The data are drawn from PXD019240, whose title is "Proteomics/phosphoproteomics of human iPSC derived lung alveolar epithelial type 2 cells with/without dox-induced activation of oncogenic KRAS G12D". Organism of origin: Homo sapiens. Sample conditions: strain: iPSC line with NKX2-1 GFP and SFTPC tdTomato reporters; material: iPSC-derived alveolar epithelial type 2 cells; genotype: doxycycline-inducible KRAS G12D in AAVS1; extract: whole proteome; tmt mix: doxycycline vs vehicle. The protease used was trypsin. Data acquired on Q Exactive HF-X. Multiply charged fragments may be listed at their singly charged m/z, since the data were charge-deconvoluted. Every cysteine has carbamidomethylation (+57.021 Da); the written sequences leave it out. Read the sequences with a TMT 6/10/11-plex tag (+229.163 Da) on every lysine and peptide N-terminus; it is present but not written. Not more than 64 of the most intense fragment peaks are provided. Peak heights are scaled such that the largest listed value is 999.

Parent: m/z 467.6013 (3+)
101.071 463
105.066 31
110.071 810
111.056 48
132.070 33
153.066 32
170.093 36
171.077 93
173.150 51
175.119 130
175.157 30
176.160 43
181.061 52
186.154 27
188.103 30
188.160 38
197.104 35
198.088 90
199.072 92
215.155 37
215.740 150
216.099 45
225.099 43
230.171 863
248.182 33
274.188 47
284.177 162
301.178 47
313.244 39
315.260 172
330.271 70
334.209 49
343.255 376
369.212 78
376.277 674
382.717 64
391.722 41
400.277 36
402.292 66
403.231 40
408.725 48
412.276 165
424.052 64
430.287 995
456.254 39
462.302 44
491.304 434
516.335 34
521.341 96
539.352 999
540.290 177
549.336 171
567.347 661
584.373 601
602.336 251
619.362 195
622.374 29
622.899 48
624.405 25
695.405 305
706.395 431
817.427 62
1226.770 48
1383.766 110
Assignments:
376.277: y1
491.304: y2
619.362: y3
706.395: y4
343.255: b1
430.287: b2
567.347: b3
284.177: b3^2+
695.405: b4
391.722: b5^2+
602.336: y3-NH3
301.178: y3-H2O^2+
817.427: y5-NH3
408.725: y5-H2O^2+
412.276: b2-H2O
549.336: b3-H2O
382.717: b5-H2O^2+
315.260: a1
402.292: a2
539.352: a3
188.103: int QS-CO
197.104: int SH-CO
198.088: int QS-H2O
216.099: int QS
225.099: int SH
101.071: immonium Q
110.071: immonium H
230.171: intact tag
Assignment: ISHQSQDK 99%
Modifications: only the fixed ones | Elemental formula: C54[13C]8H103N15[15N]2O19 | Share of listed intensity explained: 77% | Backbone bonds with an ion: 7 of 7 | Organism: Homo sapiens